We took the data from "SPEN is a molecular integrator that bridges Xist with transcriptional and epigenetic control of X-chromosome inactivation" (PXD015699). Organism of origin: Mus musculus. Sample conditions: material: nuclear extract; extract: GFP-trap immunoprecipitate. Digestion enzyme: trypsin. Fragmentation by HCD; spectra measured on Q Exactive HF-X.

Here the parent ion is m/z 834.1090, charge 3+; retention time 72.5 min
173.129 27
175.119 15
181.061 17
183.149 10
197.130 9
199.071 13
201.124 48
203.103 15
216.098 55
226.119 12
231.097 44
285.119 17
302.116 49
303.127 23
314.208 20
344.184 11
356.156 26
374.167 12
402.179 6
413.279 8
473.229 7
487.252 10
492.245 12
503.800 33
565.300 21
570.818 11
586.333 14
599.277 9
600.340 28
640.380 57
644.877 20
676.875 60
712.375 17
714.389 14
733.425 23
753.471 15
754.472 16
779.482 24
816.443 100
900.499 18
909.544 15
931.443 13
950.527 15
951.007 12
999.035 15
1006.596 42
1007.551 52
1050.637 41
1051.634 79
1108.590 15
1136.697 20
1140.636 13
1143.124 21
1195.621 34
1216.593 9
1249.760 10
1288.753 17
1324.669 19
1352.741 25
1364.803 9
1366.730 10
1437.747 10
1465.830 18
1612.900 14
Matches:
1) SQSAINTWFTDLAGTKPLTHLAK (99%)
Theoretical neutral mass: 2499.3122 Da
Precursor mass error: -2.8 ppm
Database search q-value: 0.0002
Taxon: Mus musculus
Measured neutral mass: 2499.305 Da
Order not fixed by the main ion series: S1-Q2, T7-W8, A13-K16, P17-K23
Identified fragments:
173.129 27 none
175.119 15 none
181.061 17 none
183.149 10 none
197.130 9 none
199.071 13 b(2)-NH3
201.124 48 y(2)-NH3
203.103 15 none
216.098 55 b(2)
226.119 12 none
231.097 44 none
285.119 17 b(3)-H2O
302.116 49 none
303.127 23 b(3)
314.208 20 y(3)-NH3
344.184 11 none
356.156 26 b(4)-H2O
374.167 12 b(4)
402.179 6 int. NTW
413.279 8 none
473.229 7 none
487.252 10 b(5)
492.245 12 none
503.800 33 none
565.300 21 none
570.818 11 none
586.333 14 none
599.277 9 none
600.340 28 none
640.380 57 none
644.877 20 none
676.875 60 none
712.375 17 none
714.389 14 none
733.425 23 y(14)^2
753.471 15 none
754.472 16 none
779.482 24 y(7)
816.443 100 none
900.499 18 none
909.544 15 none
931.443 13 none
950.527 15 y(17)^2
951.007 12 none
999.035 15 y(18)-NH3^2
1006.596 42 none
1007.551 52 y(18)^2
1050.637 41 none
1051.634 79 none
1108.590 15 none
1136.697 20 y(11)
1140.636 13 none
1143.124 21 y(21)^2
1195.621 34 none
1216.593 9 none
1249.760 10 y(12)
1288.753 17 none
1324.669 19 none
1352.741 25 none
1364.803 9 y(13)
1366.730 10 none
1437.747 10 none
1465.830 18 y(14)
1612.900 14 y(15)